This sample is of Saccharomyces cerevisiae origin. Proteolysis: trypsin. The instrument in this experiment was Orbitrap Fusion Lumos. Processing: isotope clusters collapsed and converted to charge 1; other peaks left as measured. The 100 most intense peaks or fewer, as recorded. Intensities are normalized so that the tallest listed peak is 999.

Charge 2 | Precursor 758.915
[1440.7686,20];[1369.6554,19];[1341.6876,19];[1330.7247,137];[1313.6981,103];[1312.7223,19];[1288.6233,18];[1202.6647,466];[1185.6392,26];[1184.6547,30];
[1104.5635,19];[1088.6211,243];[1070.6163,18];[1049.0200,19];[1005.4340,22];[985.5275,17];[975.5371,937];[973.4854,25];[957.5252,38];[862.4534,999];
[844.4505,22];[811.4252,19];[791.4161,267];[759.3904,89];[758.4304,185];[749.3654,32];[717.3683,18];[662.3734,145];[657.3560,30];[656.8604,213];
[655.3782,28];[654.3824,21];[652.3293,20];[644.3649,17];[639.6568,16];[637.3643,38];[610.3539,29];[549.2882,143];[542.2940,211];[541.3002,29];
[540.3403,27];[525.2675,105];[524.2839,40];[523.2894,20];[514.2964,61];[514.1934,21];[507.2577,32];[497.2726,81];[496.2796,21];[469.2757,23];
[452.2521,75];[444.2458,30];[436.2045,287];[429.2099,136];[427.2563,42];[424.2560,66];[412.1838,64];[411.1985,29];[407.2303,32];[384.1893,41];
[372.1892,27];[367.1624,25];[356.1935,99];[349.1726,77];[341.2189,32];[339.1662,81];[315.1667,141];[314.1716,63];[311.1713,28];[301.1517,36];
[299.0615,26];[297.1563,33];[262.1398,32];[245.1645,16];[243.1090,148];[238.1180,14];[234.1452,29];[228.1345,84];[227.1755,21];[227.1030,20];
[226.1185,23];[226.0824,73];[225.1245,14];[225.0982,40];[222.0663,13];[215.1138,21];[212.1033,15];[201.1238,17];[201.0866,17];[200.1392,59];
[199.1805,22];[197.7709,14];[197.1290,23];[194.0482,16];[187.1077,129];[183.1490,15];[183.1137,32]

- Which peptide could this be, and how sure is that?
  SVQNLIAELLSSDK 99%

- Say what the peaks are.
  [(183.1137, "LS-H2O internal"), (187.1077, "b2"), (199.1805, "LI-CO internal"), (200.1392, "VQ-CO internal"), (201.0866, "AE internal"), (201.1238, "LS internal"), (215.1138, "QN-CO internal"), (227.1755, "LI internal"), (228.1345, "VQ internal"), (243.1090, "QN internal"), (262.1398, "y2"), (297.1563, "b3-H2O"), (314.1716, "IAE internal"), (315.1667, "b3"), (341.2189, "NLI internal"), (349.1726, "y3"), (356.1935, "QNL internal"), (411.1985, "b4-H2O"), (412.1838, "b4-NH3"), (427.2563, "LIAE internal"), (429.2099, "b4"), (436.2045, "y4"), (469.2757, "QNLI internal"), (514.2964, "a5"), (524.2839, "b5-H2O"), (525.2675, "b5-NH3"), (542.2940, "b5"), (549.2882, "y5"), (637.3643, "b6-H2O"), (644.3649, "y6-H2O"), (655.3782, "b6"), (656.8604, "y12-H2O++"), (657.3560, "y12-H2O++ iso1"), (662.3734, "y6"), (791.4161, "y7"), (844.4505, "y8-H2O"), (862.4534, "y8"), (957.5252, "y9-H2O"), (975.5371, "y9"), (1070.6163, "y10-H2O"), (1088.6211, "y10"), (1184.6547, "y11-H2O"), (1185.6392, "y11-NH3"), (1202.6647, "y11"), (1312.7223, "y12-H2O"), (1313.6981, "y12-NH3"), (1330.7247, "y12")]